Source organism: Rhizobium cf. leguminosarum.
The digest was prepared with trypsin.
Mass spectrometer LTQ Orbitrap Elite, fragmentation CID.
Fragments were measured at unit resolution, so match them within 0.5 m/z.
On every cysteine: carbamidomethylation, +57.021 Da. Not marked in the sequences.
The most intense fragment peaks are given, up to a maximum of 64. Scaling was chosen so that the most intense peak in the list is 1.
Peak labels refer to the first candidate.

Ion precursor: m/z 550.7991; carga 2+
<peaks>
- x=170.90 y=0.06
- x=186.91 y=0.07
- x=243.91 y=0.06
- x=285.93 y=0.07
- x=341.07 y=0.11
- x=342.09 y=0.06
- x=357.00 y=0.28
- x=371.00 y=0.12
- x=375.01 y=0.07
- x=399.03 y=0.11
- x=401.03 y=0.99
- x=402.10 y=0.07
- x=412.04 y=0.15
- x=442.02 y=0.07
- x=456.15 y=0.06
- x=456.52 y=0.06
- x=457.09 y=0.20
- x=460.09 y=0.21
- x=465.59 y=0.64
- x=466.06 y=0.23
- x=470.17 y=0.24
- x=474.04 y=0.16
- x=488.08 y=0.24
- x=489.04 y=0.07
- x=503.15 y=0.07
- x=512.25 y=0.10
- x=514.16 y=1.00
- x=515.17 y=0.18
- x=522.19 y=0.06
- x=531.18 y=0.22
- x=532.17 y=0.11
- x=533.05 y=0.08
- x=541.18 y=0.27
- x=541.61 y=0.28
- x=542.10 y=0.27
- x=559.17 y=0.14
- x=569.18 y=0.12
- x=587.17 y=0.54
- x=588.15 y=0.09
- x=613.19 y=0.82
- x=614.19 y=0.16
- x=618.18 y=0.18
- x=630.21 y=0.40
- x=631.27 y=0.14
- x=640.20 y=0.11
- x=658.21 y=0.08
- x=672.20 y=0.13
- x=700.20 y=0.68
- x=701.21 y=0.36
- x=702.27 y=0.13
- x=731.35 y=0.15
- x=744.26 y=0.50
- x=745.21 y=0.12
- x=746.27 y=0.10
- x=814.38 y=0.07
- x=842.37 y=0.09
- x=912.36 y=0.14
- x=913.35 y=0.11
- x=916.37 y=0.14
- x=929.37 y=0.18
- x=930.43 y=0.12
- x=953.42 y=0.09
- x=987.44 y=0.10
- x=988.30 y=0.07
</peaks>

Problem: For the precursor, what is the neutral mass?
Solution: It comes to 1099.584 Da, via (m/z − 1.00728) × 2.

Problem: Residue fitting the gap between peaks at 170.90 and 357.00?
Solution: The gap is 186.10, which matches tryptophan (W), residue mass 186.08.

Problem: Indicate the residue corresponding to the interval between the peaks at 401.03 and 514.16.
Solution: The observed gap, 113.13, agrees with the residue mass of leucine or isoleucine (L/I), 113.08.

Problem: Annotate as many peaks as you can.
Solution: y3 +PER = 401.03, y4 +L = 514.16, y5 +V = 613.19, y6 +M = 744.26, y7 2+ +W = 465.59, y8 +G = 987.44, b2 +IG = 170.90, b3 +W = 357.00, b4 +M = 488.08, b5 +V = 587.17, b6 +L = 700.20, y2-H2O = 285.93, y7-H2O = 912.36, b4-H2O = 470.17, b5-H2O = 569.18, a4 = 460.09, a5 = 559.17, a6 = 672.20, precursor-H2O 2+ = 541.61, y3 iso1 = 402.10, b4 iso1 = 489.04, y4 iso1 = 515.17, b5 iso1 = 588.15, y5 iso1 = 614.19, b6 iso1 = 701.21, y6 iso1 = 745.21, y8 iso1 = 988.30

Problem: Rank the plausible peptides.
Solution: IGWMVLPER (near certain)

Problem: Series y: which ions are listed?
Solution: y3, y4, y5, y6, y7 and y8.

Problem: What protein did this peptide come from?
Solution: aspartate transaminase (A4A59_04710, A0A154IBW3, Rhizobium leguminosarum), residues 244 to 252; it is shared, with other genes numbering 21.